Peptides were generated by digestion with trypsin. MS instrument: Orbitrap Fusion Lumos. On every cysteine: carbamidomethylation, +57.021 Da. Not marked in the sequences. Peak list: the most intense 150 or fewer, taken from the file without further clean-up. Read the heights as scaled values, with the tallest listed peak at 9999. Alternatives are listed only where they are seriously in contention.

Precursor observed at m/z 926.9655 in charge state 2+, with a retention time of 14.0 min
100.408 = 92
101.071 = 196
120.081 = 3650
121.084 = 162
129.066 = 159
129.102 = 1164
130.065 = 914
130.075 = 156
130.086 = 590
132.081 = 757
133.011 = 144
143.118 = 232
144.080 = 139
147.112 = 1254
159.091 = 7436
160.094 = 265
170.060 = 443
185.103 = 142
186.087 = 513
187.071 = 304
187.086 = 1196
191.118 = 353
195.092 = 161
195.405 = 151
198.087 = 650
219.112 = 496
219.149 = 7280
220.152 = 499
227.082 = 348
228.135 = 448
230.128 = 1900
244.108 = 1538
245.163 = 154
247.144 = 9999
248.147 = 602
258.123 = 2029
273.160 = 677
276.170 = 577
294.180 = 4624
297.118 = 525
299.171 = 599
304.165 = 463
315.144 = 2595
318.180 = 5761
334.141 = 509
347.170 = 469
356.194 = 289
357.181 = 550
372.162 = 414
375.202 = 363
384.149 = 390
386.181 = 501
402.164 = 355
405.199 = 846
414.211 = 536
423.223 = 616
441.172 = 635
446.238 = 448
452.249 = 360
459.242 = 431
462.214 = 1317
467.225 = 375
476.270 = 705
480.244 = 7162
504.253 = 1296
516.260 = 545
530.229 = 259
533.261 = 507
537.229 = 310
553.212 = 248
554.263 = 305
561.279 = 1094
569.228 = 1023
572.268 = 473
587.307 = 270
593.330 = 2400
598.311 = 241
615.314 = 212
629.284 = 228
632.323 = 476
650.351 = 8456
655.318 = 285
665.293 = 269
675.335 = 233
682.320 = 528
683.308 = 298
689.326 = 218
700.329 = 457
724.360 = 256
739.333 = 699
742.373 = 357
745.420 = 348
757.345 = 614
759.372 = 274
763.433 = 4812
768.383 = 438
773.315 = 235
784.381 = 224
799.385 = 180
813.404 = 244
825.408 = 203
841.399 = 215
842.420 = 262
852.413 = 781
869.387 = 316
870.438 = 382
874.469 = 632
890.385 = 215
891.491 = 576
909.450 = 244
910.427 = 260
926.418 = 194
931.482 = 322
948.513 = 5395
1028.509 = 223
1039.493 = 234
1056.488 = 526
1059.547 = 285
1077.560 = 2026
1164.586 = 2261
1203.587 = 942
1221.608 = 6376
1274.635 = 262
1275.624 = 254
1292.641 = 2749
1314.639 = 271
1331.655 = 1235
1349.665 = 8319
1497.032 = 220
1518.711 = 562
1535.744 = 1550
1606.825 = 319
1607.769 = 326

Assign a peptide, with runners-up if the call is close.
{"VFAWGAGSEGQLGIGEFK": "99%"}

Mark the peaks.
101.071,imm. Q
120.081,imm. F
121.084,imm. F iso1
129.066,int. GA
129.102,y1-H2O
130.086,y1-NH3
147.112,y1
159.091,imm. W
160.094,imm. W iso1
186.087,int. GQ
187.071,int. EG
191.118,int. FA-CO
219.112,int. FA
219.149,a2
220.152,a2 iso1
228.135,int. GIG
230.128,int. AW-CO
244.108,int. WG
247.144,b2
248.147,b2 iso1
258.123,int. AW
276.170,y2-H2O
294.180,y2
299.171,int. GQL
315.144,int. AWG
318.180,b3
334.141,int. GEF
356.194,int. GQLG
386.181,int. AWGA
402.164,int. SEGQ
423.223,y3
462.214,int. FAWG
480.244,y4
561.279,b5
593.330,y5
632.323,b6
650.351,y6
675.335,y14++
745.420,y7-H2O
759.372,y15-H2O++
763.433,y7
768.383,y15++
874.469,y8-NH3
891.491,y8
931.482,y9-NH3
948.513,y9
1059.547,y10-H2O
1077.560,y10
1164.586,y11
1203.587,b12
1221.608,y12
1274.635,y13-H2O
1292.641,y13
1331.655,y14-H2O
1349.665,y14
1518.711,y15-NH3
1535.744,y15

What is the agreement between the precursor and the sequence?
With a calculated m/z of 926.9651, the error comes to +0.5 ppm.

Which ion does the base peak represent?
The ion b2 gives the peak at m/z 247.144; it corresponds to the first 2 residues (VF), charge 1+.

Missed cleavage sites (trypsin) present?
No missed cleavages.

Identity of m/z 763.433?
Peak m/z 763.433 -> y7: the last 7 residues (LGIGEFK), charge 1+.